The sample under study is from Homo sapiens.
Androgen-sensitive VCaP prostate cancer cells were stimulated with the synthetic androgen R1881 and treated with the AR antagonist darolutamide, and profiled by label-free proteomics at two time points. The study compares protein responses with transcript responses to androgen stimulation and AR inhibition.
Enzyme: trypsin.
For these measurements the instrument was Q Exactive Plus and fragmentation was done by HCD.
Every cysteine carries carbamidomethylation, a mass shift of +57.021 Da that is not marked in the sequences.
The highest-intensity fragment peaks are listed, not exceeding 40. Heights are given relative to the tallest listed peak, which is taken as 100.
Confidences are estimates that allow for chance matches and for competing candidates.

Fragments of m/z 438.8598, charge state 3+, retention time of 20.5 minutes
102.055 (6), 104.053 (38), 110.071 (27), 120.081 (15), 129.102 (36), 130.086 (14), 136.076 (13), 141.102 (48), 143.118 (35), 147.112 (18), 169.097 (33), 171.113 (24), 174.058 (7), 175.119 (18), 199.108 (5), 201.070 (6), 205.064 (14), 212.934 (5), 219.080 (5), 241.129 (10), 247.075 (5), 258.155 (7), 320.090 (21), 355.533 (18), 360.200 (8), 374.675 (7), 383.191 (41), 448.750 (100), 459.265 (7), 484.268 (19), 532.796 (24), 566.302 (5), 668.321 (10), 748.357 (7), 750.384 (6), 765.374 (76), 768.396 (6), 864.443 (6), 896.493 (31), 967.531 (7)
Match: M[Oxidation]DGMVPGNHQGR
Reliability: weak
Alternative assignments: MDGM[Oxidation]VPGNHQGR (weak)
Too few site-determining ions to place the modification firmly.
Protein: Exonuclease 3'-5' domain-containing protein 2 (EXD2, Q9NVH0)
Organism: Homo sapiens
Interpreted peaks for the first candidate: imm. M at 104.053 | imm. H at 110.071 | y1+ at 175.119 | b3+ at 320.090 | y3+ at 360.200 | y7-NH3++ at 374.675 | y7++ at 383.191 | y6+ at 668.321 | y7+ at 765.374 | y8+ at 864.443